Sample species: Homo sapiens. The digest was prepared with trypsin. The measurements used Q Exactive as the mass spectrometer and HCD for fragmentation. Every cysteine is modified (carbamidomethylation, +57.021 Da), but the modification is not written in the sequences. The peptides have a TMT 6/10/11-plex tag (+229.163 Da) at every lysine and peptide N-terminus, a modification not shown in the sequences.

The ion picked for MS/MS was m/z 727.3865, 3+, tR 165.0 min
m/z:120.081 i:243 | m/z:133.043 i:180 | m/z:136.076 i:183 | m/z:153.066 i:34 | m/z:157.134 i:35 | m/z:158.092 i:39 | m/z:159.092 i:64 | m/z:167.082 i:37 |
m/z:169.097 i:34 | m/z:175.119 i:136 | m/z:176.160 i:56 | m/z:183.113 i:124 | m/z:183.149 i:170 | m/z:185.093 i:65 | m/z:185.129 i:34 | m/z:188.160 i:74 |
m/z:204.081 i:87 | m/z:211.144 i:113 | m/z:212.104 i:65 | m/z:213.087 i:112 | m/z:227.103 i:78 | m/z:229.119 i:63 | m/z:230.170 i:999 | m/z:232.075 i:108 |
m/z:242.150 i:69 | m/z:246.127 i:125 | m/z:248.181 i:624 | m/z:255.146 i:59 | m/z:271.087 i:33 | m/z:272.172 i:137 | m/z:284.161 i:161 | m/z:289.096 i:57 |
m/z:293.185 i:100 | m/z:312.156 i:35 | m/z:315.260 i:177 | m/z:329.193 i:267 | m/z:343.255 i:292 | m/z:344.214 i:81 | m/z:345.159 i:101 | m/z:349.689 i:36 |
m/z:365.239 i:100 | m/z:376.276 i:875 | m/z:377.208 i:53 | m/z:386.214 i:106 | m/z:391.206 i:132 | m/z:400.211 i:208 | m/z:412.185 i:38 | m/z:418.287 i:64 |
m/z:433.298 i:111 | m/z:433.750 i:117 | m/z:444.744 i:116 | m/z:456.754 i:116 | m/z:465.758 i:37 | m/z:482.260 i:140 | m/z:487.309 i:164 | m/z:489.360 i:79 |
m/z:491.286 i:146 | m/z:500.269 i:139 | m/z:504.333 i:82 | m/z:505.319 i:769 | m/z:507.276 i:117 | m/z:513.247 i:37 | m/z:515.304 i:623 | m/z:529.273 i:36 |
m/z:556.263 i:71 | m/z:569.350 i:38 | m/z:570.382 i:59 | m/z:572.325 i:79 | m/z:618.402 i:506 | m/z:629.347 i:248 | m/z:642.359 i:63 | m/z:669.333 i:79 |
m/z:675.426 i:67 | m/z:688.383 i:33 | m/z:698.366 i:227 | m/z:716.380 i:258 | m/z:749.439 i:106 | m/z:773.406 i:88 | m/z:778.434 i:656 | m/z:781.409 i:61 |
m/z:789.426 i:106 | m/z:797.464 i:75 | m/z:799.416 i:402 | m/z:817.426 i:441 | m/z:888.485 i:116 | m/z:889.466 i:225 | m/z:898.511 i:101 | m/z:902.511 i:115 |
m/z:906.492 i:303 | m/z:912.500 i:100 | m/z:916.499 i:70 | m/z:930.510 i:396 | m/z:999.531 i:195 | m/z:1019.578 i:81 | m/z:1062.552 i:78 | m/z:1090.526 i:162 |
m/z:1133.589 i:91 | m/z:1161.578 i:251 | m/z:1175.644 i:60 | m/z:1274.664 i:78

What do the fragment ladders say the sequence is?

Neutral mass 2179.138 Da (precursor m/z 727.3865, 3+).

y series, read from the C-terminus, beginning at water plus a proton (19.018):
y1 376.276: +357.258 = K(+229.16)
y2 505.319: +129.043 = E
y3 618.402: +113.083 = L/I
y4 778.434: +160.032 = C(+57.02)
y5 906.492: +128.058 = Q
y6 1019.578: +113.086 = L/I
Step from the final y ion to the whole peptide (MH+): 1160.57 = unidentified residues

b series, N-terminal end first, starting from the mass of a proton (1.007):
b1 343.255: +342.248 = L/I with the terminal +229.16
b3 515.304: +172.049 = possibly D + G
b4 572.325: +57.021 = G
b5 629.347: +57.022 = G
b6 716.380: +87.033 = S
b7 817.426: +101.046 = T
b8 930.510: +113.084 = L/I
b10 1161.578: +231.068 = possibly A + C(+57.02)
b11 1274.664: +113.086 = L/I

Together the steps give L(172.049 Da)GGSTL(231.068 Da)LQCLEK, with each open stretch written as its mass. Leu and Ile weigh the same, so both are written L.

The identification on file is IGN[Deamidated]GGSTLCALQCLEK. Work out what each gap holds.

Gap 172.049 -> GN[Deamidated] (172.048)
Gap 231.068 -> C[Carbamidomethyl]A (231.068)
The peptide's calculated mass is 2179.138 Da.

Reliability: 0.98
Peak assignments: 133.043 -> imm(C(cam)); 157.134 -> int AL-CO; 185.129 -> int AL; 204.081 -> int CA-CO; 230.170 -> whole tag; 232.075 -> int CA; 242.150 -> int LQ; 289.096 -> int QC; 315.260 -> a1; 343.255 -> b1; 345.159 -> int LCA; 376.276 -> y1; 444.744 -> y5-H2O++; 487.309 -> a3; 505.319 -> y2; 515.304 -> b3; 572.325 -> b4; 618.402 -> y3; 629.347 -> b5; 688.383 -> a6; 698.366 -> b6-H2O; 716.380 -> b6; 778.434 -> y4; 789.426 -> a7; 799.416 -> b7-H2O; 817.426 -> b7; 888.485 -> y5-H2O; 889.466 -> y5-NH3; 902.511 -> a8; 906.492 -> y5; 912.500 -> b8-H2O; 930.510 -> b8; 1019.578 -> y6; 1133.589 -> a10; 1161.578 -> b10; 1274.664 -> b11